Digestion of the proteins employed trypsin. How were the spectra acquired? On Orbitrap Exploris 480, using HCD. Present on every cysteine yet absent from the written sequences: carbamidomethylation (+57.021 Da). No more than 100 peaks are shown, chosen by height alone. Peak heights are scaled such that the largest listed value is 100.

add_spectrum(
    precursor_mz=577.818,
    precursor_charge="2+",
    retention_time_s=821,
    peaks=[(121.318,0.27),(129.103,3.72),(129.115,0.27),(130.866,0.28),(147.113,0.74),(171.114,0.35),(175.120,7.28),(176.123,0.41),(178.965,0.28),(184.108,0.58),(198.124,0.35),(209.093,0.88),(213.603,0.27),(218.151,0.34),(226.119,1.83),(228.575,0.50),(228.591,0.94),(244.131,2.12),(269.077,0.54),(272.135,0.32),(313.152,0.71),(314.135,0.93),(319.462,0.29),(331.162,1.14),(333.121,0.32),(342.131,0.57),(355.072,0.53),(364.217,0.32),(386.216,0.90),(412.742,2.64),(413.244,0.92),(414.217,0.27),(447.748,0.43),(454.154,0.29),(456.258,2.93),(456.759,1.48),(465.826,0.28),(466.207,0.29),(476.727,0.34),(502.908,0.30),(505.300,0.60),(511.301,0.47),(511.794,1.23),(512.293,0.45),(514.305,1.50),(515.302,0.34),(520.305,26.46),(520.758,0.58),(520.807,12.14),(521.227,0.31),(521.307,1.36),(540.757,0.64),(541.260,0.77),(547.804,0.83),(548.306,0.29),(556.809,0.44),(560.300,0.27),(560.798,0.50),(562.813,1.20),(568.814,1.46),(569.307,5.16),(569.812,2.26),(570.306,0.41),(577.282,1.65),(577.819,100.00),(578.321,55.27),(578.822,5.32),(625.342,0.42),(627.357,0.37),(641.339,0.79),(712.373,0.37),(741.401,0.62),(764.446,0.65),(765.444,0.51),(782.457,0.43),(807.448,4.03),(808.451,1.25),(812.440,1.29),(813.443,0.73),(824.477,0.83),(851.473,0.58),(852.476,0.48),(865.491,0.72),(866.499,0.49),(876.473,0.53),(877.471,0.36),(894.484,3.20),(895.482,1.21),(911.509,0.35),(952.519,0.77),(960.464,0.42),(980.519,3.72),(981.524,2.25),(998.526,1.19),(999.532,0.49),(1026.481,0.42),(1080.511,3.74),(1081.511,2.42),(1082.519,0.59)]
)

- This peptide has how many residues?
  Peptide length = 10 residues.

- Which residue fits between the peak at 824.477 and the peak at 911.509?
  The interval measures 87.032 and matches serine (S), residue mass 87.032.

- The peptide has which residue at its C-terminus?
  Arginine, i.e. R.

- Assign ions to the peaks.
  y(1) +R 175.120, y(4) +PLE 514.305, y(6)²⁺ +GR 364.217, y(7) +P 824.477, y(7)²⁺ 412.742, y(8) +S 911.509, y(8)²⁺ 456.258, y(9)²⁺ +K 520.305, b(2) +DK 244.131, b(3) +S 331.162, b(6) +PGR 641.339, b(8) +PL 851.473, b(9) +E 980.519, y(7)-NH3 807.448, y(8)-NH3 894.484, y(8)-NH3²⁺ 447.748, y(9)-H2O²⁺ 511.301, y(9)-NH3²⁺ 511.794, b(2)-H2O 226.119, b(3)-H2O 313.152, b(3)-NH3 314.135, a(9) 952.519, precursor-H2O²⁺ 568.814, precursor-NH3²⁺ 569.307, precursor²⁺ 577.819, Imm-R 129.115, y(1) iso1 176.123, y(7)²⁺ iso1 413.244, y(8)²⁺ iso1 456.759, y(9)-NH3²⁺ iso1 512.293, y(9)²⁺ iso1 520.807, y(9)²⁺ iso2 521.307, precursor-NH3²⁺ iso1 569.812, precursor²⁺ iso1 578.321, precursor²⁺ iso2 578.822, y(7)-NH3 iso1 808.451, b(8) iso1 852.476, y(8)-NH3 iso1 895.482, b(9) iso1 981.524

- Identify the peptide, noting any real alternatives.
  DKSPGRPLER
Reliability: 0.99

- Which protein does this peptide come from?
  Citron Rho-interacting kinase (CIT, O14578), residues 1969 to 1978.